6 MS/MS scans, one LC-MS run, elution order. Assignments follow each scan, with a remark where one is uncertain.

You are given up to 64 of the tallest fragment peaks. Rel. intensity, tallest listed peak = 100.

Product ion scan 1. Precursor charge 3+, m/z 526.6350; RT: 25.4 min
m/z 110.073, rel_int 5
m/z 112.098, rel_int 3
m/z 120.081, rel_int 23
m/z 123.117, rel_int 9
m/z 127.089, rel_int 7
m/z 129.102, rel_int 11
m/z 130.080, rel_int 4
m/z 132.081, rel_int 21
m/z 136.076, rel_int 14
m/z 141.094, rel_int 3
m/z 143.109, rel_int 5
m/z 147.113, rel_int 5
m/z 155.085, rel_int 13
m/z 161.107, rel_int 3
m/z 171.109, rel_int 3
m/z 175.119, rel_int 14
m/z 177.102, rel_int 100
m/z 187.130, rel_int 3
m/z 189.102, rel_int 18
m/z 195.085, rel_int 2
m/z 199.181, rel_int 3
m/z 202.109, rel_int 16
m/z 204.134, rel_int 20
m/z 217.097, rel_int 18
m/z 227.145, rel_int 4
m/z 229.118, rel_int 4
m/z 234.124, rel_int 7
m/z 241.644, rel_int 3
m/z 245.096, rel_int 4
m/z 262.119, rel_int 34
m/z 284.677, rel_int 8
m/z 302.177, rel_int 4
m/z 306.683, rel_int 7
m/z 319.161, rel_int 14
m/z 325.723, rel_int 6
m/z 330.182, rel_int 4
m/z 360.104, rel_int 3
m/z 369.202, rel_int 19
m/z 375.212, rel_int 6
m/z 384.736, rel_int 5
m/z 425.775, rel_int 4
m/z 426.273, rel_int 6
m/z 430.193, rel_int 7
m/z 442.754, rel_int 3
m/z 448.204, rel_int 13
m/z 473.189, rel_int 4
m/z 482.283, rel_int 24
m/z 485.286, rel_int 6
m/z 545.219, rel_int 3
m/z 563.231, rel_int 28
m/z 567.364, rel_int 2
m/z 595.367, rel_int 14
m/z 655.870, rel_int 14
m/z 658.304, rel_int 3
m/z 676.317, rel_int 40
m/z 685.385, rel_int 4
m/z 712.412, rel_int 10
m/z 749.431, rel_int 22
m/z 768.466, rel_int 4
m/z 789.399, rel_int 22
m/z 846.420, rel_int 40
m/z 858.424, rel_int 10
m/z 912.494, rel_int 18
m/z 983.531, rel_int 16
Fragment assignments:
m/z 482.283: y4
m/z 749.431: b7
m/z 369.202: y3
m/z 912.494: b8
m/z 983.531: b9
m/z 136.076: Y immonium
m/z 655.870: y11^2+
m/z 175.119: y1
m/z 595.367: y5
m/z 712.412: y12^2+
m/z 127.089: a2
m/z 110.073: H immonium
m/z 241.644: y4^2+
Putative peptide: [+26.0157]-AGLLRPDYALLGHR
Confidence: 0.80

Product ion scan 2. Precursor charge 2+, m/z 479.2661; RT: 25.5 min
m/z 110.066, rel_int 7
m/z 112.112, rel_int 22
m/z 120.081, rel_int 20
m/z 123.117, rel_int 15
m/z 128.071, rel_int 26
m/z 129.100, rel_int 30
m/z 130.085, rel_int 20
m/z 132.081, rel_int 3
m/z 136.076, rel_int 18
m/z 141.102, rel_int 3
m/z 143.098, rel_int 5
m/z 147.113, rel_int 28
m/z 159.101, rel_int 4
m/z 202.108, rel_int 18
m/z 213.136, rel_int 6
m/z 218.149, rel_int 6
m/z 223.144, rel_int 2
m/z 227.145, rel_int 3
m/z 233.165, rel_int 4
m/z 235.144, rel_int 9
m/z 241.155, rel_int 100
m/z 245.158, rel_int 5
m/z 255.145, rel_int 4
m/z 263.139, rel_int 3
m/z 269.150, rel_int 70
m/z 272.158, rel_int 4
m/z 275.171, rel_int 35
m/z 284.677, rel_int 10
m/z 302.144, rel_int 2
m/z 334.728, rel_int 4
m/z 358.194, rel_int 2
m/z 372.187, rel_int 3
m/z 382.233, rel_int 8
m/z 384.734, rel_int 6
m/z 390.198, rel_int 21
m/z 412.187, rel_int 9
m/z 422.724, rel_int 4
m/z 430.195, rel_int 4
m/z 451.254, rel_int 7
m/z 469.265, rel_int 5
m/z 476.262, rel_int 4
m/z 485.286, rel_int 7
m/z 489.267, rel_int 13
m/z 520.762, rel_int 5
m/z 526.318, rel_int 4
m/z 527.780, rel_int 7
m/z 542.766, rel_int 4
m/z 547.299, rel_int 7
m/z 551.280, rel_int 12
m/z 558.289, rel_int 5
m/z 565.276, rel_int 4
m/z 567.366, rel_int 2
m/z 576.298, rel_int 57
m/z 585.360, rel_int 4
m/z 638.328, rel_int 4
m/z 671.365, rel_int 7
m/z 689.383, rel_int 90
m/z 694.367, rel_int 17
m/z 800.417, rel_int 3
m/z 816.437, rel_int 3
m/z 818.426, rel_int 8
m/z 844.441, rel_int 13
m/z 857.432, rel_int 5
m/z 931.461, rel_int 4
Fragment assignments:
m/z 241.155: a2
m/z 689.383: y7
m/z 269.150: b2
m/z 576.298: y6
m/z 275.171: y3
m/z 147.113: y1
m/z 112.112: a1
m/z 390.198: y4
m/z 130.085: y1-17
m/z 489.267: y5
m/z 382.233: b3
m/z 818.426: y8
m/z 671.365: y7-18
m/z 451.254: b4-18
m/z 218.149: y2
m/z 469.265: b4
m/z 558.289: y6-18
m/z 800.417: y8-18
m/z 372.187: y4-18
Putative peptide: [+26.0157]-LELSVDGAK
Confidence: 0.85
Mods: an acetaldehyde adduct on the N-terminus
Cleavages seen: 8 of 8

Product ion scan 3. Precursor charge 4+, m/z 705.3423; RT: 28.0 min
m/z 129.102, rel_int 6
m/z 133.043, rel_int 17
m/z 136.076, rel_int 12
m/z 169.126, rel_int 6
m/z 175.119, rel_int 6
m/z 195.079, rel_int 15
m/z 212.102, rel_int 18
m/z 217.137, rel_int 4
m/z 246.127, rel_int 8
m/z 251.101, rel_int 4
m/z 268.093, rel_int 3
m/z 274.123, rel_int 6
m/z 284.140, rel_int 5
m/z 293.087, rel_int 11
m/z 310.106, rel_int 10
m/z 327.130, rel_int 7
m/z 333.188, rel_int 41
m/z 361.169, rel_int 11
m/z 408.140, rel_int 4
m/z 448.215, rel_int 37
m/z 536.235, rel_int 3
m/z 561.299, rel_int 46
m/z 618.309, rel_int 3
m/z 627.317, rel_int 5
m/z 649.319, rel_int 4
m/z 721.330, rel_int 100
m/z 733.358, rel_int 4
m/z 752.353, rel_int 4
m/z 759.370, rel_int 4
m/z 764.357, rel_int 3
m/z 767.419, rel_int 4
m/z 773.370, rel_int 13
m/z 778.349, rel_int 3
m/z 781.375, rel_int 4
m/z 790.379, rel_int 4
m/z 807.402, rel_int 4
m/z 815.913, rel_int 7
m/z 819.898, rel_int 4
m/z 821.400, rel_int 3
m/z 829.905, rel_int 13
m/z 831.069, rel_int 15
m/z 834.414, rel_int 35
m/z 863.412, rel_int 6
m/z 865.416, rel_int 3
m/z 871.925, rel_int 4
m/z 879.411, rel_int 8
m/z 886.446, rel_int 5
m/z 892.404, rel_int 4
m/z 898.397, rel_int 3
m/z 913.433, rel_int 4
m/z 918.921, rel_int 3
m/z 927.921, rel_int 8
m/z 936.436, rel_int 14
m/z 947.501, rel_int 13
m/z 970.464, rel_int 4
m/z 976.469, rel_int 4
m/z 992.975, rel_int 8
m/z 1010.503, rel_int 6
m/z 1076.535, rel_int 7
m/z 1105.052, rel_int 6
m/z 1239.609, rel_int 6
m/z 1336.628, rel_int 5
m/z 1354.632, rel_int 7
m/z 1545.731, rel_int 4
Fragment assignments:
m/z 721.330: y6
m/z 561.299: y5
m/z 333.188: y3
m/z 448.215: y4
m/z 834.414: y7
m/z 212.102: b2
m/z 133.043: C(cam) immonium
m/z 195.079: b2-17
m/z 936.436: b15^2+
m/z 947.501: y8
m/z 136.076: Y immonium
m/z 361.169: y6^2+
m/z 310.106: b3-17
m/z 992.975: b16^2+
m/z 246.127: int(LC[+57.0215]-28)
m/z 927.921: b15-17^2+
m/z 1076.535: y9
m/z 1354.632: y11
m/z 327.130: b3
m/z 1239.609: y10
m/z 274.123: int(LC[+57.0215])
m/z 175.119: y1
m/z 1105.052: y18^2+
m/z 863.412: y14^2+
m/z 1336.628: b11
m/z 284.140: int(PW)
m/z 790.379: b13^2+
m/z 781.375: b13-18^2+
m/z 767.419: int(PWAK[+57.0215]NL)
m/z 408.140: int(DYE)
m/z 733.358: y12-17^2+
m/z 536.235: int(EKDY)
Putative peptide: NPDPWAK[+57.0215]NLNEKDYELLC[+57.0215]LDGTR
Confidence: 0.70

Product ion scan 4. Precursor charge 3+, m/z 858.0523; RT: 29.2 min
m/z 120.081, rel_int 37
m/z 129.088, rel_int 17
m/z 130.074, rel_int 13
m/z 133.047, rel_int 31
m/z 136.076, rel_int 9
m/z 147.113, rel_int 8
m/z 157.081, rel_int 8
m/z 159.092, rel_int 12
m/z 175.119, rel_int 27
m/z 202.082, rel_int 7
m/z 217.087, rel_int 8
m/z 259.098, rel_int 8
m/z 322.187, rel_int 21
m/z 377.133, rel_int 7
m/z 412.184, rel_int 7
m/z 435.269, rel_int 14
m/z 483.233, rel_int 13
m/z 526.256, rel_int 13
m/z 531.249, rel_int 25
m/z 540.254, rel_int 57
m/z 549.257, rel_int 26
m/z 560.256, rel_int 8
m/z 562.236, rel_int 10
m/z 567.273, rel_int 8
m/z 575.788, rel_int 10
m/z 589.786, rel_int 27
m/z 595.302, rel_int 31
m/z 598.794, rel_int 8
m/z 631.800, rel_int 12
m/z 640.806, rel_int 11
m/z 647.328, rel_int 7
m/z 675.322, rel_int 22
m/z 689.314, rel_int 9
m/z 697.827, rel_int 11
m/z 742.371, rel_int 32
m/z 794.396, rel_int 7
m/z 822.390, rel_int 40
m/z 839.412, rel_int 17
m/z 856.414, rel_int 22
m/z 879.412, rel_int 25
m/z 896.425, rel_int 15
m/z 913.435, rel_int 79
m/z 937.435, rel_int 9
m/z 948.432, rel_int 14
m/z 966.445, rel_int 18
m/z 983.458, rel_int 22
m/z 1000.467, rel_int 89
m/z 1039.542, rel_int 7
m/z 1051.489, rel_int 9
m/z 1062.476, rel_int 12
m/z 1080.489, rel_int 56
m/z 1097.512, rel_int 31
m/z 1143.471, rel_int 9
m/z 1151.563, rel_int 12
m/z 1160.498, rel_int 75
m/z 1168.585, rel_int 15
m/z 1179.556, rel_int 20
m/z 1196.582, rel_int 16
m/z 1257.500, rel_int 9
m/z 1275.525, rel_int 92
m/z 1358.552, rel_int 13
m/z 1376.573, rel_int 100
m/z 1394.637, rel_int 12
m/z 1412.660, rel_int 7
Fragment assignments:
m/z 1376.573: y11
m/z 1275.525: y10
m/z 1000.467: y8
m/z 913.435: y7
m/z 1160.498: y9
m/z 540.254: b9-18^2+
m/z 1080.489: b9-17
m/z 822.390: b6-17
m/z 120.081: F immonium
m/z 742.371: y5
m/z 1097.512: b9
m/z 595.302: y4
m/z 175.119: y1
m/z 589.786: b10-18^2+
m/z 549.257: b9^2+
m/z 879.412: b7-17
m/z 675.322: b5-17
m/z 856.414: y6
m/z 322.187: y2
m/z 1179.556: b10-17
m/z 966.445: b8-17
m/z 839.412: b6
m/z 1196.582: b10
m/z 1168.585: a10
m/z 435.269: y3
m/z 1358.552: y11-18
m/z 483.233: b8-18^2+
m/z 1394.637: b12-18
m/z 697.827: b12-18^2+
m/z 640.806: b11-17^2+
m/z 562.236: b4-17
m/z 1143.471: y9-17
m/z 598.794: b10^2+
m/z 1412.660: b12
m/z 202.082: int(SN)
Putative peptide: QQQH[+57.0215]LFGSNVTDC[+57.0215]SGNFC[+57.0215]LFR
Confidence: 0.70

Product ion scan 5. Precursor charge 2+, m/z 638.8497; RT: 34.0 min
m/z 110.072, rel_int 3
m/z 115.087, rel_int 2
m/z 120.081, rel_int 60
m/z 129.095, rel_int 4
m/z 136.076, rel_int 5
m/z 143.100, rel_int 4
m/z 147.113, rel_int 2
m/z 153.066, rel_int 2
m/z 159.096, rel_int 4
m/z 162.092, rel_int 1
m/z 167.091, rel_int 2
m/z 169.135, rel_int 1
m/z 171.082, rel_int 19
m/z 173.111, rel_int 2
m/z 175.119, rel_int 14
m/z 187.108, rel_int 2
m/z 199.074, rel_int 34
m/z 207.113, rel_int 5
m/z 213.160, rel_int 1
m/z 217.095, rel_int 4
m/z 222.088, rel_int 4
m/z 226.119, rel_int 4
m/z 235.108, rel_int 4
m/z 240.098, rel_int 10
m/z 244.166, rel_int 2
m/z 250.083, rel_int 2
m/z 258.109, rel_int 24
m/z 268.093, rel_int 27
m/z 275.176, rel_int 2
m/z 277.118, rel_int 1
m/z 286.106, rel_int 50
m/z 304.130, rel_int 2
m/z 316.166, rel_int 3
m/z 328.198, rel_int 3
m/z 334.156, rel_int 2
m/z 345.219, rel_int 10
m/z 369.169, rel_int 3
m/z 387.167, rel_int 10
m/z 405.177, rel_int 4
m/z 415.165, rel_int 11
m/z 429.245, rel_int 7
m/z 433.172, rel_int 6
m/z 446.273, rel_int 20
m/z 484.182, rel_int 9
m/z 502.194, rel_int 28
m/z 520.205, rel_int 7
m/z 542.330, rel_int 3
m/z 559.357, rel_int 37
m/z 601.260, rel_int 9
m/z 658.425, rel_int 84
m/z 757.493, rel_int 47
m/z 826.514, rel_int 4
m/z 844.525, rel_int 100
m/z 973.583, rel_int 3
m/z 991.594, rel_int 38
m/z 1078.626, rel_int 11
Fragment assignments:
m/z 844.525: y8
m/z 658.425: y6
m/z 120.081: F immonium
m/z 286.106: b3
m/z 757.493: y7
m/z 991.594: y9
m/z 559.357: y5
m/z 199.074: b2
m/z 502.194: b5-18
m/z 268.093: b3-18
m/z 258.109: a3
m/z 446.273: y4
m/z 175.119: y1
m/z 415.165: b4-18
m/z 1078.626: y10
m/z 601.260: b6-18
m/z 429.245: y4-17
m/z 520.205: b5
m/z 433.172: b4
m/z 207.113: int(SF-28)
m/z 235.108: int(SF)
m/z 405.177: a4
m/z 826.514: y8-18
m/z 973.583: y9-18
m/z 542.330: y5-17
m/z 328.198: y3-17
m/z 187.108: int(SV)
m/z 213.160: int(VI)
Putative peptide: [+26.0157]-DGSFSVVITGLR
Confidence: 0.85
Mods: an acetaldehyde adduct on the N-terminus
Cleavages seen: 8 of 11

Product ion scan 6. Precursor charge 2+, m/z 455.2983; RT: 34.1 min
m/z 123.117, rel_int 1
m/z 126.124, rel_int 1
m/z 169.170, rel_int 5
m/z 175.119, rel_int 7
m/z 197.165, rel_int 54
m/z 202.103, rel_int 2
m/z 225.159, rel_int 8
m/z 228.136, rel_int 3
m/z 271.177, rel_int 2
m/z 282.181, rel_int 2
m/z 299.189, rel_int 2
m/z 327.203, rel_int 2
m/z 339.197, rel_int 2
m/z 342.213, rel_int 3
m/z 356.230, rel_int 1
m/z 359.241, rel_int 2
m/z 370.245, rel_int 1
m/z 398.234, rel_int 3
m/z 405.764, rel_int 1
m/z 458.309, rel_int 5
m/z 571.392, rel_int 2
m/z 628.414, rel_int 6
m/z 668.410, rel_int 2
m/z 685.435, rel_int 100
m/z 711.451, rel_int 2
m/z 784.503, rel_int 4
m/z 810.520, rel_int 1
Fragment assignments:
m/z 685.435: y7
m/z 197.165: a2
m/z 225.159: b2
m/z 175.119: y1
m/z 628.414: y6
m/z 458.309: y4
m/z 784.503: y8
m/z 228.136: int(GGL)
m/z 342.213: y3-17
m/z 668.410: y7-17
m/z 359.241: y3
m/z 271.177: y2-17
m/z 571.392: y5
m/z 282.181: b3
m/z 327.203: int(VGGL)
Putative peptide: [+26.0157]-VVGGLVALR
Confidence: 0.70

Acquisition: Sample organism: Homo sapiens. The sample: material: amniotic fluid. Cleaved with trypsin. The spectra were recorded on Orbitrap Exploris 480.